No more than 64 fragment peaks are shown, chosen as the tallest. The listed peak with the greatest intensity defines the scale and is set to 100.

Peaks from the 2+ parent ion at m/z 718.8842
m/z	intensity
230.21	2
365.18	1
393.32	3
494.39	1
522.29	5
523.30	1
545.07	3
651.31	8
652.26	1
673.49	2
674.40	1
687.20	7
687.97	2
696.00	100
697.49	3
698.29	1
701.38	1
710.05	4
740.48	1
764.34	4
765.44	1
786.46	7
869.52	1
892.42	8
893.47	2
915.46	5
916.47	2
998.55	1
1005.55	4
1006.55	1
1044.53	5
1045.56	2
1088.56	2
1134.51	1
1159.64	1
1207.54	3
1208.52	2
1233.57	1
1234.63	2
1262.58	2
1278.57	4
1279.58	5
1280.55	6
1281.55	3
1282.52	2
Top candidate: [+229.1629]-YEELQIT[+27.9949]AGR [80%]
Neutral mass: 1435.754 Da
Labelled peaks: 393.32 [b1], 522.29 [b2], 523.30 [b2 isotope], 651.31 [b3], 652.26 [b3 isotope], 673.49 [y6], 674.40 [y6 isotope], 710.05 [prec-H2O++], 764.34 [b4], 765.44 [b4 isotope], 786.46 [y7], 892.42 [b5], 893.47 [b5 isotope], 915.46 [y8], 916.47 [y8 isotope], 1005.55 [b6], 1006.55 [b6 isotope], 1044.53 [y9], 1045.56 [y9 isotope], 1262.58 [b9]

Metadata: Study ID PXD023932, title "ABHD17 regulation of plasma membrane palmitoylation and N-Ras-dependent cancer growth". The sample material stems from Homo sapiens. Protease: trypsin. Fragmentation was carried out by CID. Fragments were measured at unit resolution, so match them within 0.5 m/z.